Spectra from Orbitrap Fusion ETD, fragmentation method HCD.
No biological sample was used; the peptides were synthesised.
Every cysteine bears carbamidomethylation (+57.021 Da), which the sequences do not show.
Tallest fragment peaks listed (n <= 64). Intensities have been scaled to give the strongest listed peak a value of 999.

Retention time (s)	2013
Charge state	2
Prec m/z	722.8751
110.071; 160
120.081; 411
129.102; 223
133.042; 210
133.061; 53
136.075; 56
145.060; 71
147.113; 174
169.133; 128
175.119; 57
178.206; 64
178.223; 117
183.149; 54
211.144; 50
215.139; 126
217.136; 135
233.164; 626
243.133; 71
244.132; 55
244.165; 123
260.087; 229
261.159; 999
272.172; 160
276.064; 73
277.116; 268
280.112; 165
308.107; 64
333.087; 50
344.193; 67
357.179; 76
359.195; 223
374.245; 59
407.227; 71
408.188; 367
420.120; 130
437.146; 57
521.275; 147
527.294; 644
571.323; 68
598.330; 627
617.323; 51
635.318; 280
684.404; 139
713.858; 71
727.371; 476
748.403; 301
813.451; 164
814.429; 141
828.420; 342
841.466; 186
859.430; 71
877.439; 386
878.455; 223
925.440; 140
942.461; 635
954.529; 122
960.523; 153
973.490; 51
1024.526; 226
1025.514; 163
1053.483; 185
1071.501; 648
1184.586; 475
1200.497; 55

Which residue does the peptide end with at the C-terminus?
Arginine (R).

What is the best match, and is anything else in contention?
LFLENTEAPASPR
Match confidence: 99%
Runners-up: nothing close

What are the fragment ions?
120.081 imm. F; 175.119 y1; 215.139 int. LE-CO; 233.164 a2; 243.133 int. LE; 261.159 b2; 272.172 y2; 357.179 int. LEN; 374.245 b3; 527.294 y5; 598.330 y6; 617.323 b5; 713.858 parent-H2O^2+; 727.371 y7; 828.420 y8; 925.440 y9-NH3; 942.461 y9; 1053.483 y10-H2O; 1071.501 y10; 1184.586 y11

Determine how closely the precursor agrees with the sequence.
The deviation from the calculated m/z of 722.8752 is -0.1 ppm.

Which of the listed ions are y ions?
y1, y2, y5, y6, y7, y8, y9, y10 and y11.